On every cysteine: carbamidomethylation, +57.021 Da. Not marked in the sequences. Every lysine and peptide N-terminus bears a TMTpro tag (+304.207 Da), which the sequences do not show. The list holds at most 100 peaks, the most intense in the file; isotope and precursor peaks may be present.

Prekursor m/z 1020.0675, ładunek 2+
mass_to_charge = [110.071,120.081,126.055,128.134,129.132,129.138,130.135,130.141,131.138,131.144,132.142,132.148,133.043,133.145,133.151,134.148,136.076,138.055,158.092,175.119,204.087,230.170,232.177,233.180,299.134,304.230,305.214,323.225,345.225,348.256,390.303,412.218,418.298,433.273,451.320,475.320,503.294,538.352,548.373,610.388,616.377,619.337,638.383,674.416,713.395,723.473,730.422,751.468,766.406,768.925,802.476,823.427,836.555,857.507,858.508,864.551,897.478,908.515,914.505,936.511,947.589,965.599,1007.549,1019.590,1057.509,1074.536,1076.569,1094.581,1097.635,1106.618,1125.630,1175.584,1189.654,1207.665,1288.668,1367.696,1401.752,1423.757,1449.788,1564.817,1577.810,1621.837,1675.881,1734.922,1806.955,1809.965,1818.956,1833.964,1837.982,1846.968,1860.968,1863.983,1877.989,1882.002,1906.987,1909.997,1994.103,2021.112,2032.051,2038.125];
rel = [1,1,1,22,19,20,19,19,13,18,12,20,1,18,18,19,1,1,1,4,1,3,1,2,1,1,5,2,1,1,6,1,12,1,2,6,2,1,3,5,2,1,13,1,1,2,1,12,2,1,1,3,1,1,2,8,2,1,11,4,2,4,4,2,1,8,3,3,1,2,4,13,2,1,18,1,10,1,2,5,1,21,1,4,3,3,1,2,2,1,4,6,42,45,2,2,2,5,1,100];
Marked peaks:
reporter: 128.134
y15: 1621.837
reporter: 129.138
reporter: 132.148
reporter: 129.132
reporter: 130.141
reporter: 130.135
reporter: 134.148
reporter: 131.144
reporter: 133.151
reporter: 133.145
y12: 1288.668
y11: 1175.584
b3: 638.383
reporter: 131.138
b1: 418.298
reporter: 132.142
b4: 751.468
y9: 914.505
y13: 1401.752
y10: 1074.536
b5: 864.551
b2: 475.320
a1: 390.303
tag ion: 305.214
y14: 1564.817
a3: 610.388
b6: 965.599
y1: 175.119
b7: 1125.630
a4: 723.473
y5: 503.294
y9-NH3: 897.478
b6-H2O: 947.589
y6: 616.377
Imm-Y: 136.076
y7-NH3: 713.395
a7: 1097.635
y7: 730.422
y10-NH3: 1057.509
b10: 1423.757
Imm-C(cam): 133.043
y3: 345.225
a5: 836.555
y1-NH3: 158.092
PSNL internal: 412.218
PSN internal: 299.134
Likeliest peptide: LGYILTCPSNLGTGLR (very high, 99%)
PTMs: only the fixed ones
Molecular formula: C84[13C]7H152N22[15N]2O26S
Monoisotopic mass: 2038.1206 Da
Matched intensity: 59%
Bonds covered: 12 of 15
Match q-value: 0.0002
Precursor neutral mass: 2038.120 Da
Order not fixed by the main ion series: P8-S9, G12-T13, G14-L15

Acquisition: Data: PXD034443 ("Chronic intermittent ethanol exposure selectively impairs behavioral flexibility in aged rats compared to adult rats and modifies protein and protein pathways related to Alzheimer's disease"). The sample originates from Rattus norvegicus. Sample conditions: material: hippocampus; time: aged (70 weeks old at start); tmt mix: ethanol gavage and water gavage rats; fraction: 1. Cleaved with trypsin. Instrument = Q Exactive HF.